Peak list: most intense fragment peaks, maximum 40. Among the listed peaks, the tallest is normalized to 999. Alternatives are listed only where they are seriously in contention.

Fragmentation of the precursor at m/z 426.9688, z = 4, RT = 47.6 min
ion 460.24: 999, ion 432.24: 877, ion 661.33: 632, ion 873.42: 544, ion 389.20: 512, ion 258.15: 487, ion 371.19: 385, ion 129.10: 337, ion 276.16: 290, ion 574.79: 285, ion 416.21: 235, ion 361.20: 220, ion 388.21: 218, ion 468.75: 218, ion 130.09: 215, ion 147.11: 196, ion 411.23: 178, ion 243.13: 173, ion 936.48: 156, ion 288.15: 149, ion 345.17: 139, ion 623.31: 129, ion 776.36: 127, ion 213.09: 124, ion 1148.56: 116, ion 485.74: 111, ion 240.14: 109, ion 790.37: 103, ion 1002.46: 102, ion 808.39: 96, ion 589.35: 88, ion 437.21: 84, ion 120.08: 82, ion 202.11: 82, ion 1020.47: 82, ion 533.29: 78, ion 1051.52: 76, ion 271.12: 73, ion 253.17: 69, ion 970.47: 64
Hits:
1. RMTAPPDLREFDEK [near certain]
Elemental formula: C73H117N21O24S; Intensity explained: 64%
Peak identities:
ion 460.24: 999 "b4", ion 432.24: 877 "a4", ion 661.33: 632 "unassigned", ion 873.42: 544 "unassigned", ion 389.20: 512 "b3", ion 258.15: 487 "y2-H2O", ion 371.19: 385 "b3-H2O", ion 129.10: 337 "y1-H2O", ion 276.16: 290 "y2", ion 574.79: 285 "y9^2+", ion 416.21: 235 "unassigned", ion 361.20: 220 "a3", ion 388.21: 218 "unassigned", ion 468.75: 218 "y7^2+", ion 130.09: 215 "y1-NH3", ion 147.11: 196 "y1", ion 411.23: 178 "unassigned", ion 243.13: 173 "unassigned", ion 936.48: 156 "y7", ion 288.15: 149 "b2", ion 345.17: 139 "unassigned", ion 623.31: 129 "y10^2+", ion 776.36: 127 "unassigned", ion 213.09: 124 "int(PD)", ion 1148.56: 116 "y9", ion 485.74: 111 "unassigned", ion 240.14: 109 "unassigned", ion 790.37: 103 "unassigned", ion 1002.46: 102 "unassigned", ion 808.39: 96 "unassigned", ion 589.35: 88 "unassigned", ion 437.21: 84 "unassigned", ion 120.08: 82 "Imm-F", ion 202.11: 82 "unassigned", ion 1020.47: 82 "unassigned", ion 533.29: 78 "unassigned", ion 1051.52: 76 "y8", ion 271.12: 73 "b2-NH3", ion 253.17: 69 "unassigned", ion 970.47: 64 "unassigned"

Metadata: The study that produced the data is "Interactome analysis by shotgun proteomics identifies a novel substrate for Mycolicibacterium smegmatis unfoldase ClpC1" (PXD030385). The origin of the sample is Mycolicibacterium smegmatis MC2 155. Sample details: strain: MC2155; treatment: anti-FLAG co-immunoprecipitation. Protein digestion was performed with trypsin. Spectrometer: Q Exactive.